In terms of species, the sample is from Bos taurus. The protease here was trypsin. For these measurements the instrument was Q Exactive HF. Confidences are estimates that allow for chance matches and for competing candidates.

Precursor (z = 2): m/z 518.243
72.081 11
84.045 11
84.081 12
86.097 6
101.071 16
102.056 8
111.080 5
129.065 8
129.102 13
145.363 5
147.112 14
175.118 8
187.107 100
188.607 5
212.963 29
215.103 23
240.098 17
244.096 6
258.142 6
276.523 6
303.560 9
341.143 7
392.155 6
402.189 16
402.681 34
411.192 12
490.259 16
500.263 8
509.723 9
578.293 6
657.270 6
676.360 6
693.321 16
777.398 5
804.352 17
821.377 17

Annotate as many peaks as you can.
immonium V	72.081
immonium E-18	84.045
immonium K-17	84.081
immonium Q	101.071
immonium E	102.056
y1-18	129.102
y1	147.112
a2	187.107
b2	215.103
y6-18(2+)	402.189
y6-17(2+)	402.681
y6(2+)	411.192
parent-17(2+)	509.723
y4	578.293
y5	693.321
y6-17	804.352
y6	821.377

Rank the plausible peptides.
DVQDEC(+71.04)KK (confidence 95%)

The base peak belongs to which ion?
What appears at m/z 187.107 is a2, namely the first 2 residues (DV), charge 1+, minus CO.

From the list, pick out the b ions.
b2.

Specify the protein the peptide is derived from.
Oxaloacetate tautomerase FAHD1, mitochondrial (FAHD1, Q2HJ98), residues 104 to 111.

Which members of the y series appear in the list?
y1, y4, y5 and y6.